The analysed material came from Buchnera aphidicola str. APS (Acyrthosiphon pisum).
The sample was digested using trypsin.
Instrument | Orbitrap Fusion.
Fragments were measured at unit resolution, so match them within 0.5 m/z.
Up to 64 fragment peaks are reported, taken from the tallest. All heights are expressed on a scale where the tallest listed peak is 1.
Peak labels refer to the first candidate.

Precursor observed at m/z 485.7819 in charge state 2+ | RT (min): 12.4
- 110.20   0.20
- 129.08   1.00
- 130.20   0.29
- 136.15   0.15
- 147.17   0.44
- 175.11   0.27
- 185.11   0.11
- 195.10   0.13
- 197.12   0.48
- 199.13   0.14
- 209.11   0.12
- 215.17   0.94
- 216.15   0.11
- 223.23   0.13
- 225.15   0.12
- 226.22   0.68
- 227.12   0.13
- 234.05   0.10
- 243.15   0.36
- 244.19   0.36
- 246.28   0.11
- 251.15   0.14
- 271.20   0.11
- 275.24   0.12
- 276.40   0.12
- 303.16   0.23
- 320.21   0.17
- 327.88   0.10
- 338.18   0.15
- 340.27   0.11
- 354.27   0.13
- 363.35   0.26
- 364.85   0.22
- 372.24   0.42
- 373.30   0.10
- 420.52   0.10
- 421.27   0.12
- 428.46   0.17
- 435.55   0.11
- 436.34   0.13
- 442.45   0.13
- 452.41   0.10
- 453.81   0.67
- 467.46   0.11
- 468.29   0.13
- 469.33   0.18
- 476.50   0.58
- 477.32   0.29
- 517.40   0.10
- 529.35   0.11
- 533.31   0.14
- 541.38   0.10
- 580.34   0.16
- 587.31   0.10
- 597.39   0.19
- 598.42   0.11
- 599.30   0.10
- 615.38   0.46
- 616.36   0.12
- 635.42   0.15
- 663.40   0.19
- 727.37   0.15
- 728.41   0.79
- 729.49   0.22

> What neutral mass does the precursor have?
The m/z less the proton mass (1.00728), all multiplied by 2, is 969.549 Da.

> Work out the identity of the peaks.
y1 +K 147.17, y2 +K 275.24, y3 +P 372.24, y5 +EN 615.38, y6 +L 728.41, y6 2+ 364.85, y7 2+ +I 421.27, b2 +EI 243.15, y1-H2O 129.08, y3-H2O 354.27, y4-NH3 469.33, y5-H2O 597.39, b2-H2O 225.15, b3-H2O 338.18, a2 215.17, p-H2O 2+ 476.50, y3 13C 373.30, y5 13C 616.36, y6 13C 729.49

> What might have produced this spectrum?
EILENPKK, 0.98

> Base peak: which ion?
Peak m/z 129.08 -> y1-H2O: the last residue (K), charge 1+ after loss of water.

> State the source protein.
DNA gyrase subunit A (gyrA, P57277), residues 471 to 478.

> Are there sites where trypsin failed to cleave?
Cleavage did not occur after K7; the total is 1.

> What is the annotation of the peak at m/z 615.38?
The identity of the m/z 615.38 peak is y5: the last 5 residues (ENPKK), charge 1+.